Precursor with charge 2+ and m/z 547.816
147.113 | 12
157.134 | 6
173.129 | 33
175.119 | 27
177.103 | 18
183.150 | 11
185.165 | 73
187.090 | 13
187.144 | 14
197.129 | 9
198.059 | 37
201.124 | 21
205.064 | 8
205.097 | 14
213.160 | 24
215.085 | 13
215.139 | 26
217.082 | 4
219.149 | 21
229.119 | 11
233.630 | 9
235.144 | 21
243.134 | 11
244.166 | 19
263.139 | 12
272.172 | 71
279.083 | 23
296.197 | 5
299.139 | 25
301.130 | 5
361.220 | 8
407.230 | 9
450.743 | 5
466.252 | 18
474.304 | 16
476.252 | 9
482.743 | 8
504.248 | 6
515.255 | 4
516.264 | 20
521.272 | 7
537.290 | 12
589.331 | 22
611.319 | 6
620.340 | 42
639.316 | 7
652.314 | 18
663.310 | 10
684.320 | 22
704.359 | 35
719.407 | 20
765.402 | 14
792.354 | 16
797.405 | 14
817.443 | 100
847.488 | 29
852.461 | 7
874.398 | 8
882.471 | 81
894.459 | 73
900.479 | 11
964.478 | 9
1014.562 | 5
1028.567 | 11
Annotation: 147.113 (y1+), 244.166 (y2+), 407.230 (y3+), 521.272 (y4+), 620.340 (y5+), 719.407 (y6+), 882.471 (y7+), 213.160 (b2+), 504.248 (y4-NH3+), 185.165 (a2+), 476.252 (int(YVVN))
Candidate: LVYVVNYPK
Confidence: confident, 99%
Mods: none
Bonds covered: 7 of 8
From protein: TAR DNA-binding protein 43 (Tardbp, Q921F2)
Organism: Mus musculus
Measured neutral mass: 1093.617 Da
Peptide ends: one end was not made by the enzyme
Residues the ladder does not order: L1-V2

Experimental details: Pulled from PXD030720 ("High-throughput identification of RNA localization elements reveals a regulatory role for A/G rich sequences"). The material is from Mus musculus. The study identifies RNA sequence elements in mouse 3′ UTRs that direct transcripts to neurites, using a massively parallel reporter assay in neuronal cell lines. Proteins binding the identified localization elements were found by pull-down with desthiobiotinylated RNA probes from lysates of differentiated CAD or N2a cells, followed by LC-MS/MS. The sample: material: RNA pull-down eluate from differentiated neuronal cell lysate; extract: desthiobiotinylated RNA affinity purification. Digest: trypsin. The spectra were recorded on Q Exactive HF. Fragment peaks have been charge-reduced to 1+ wherever their charge could be determined.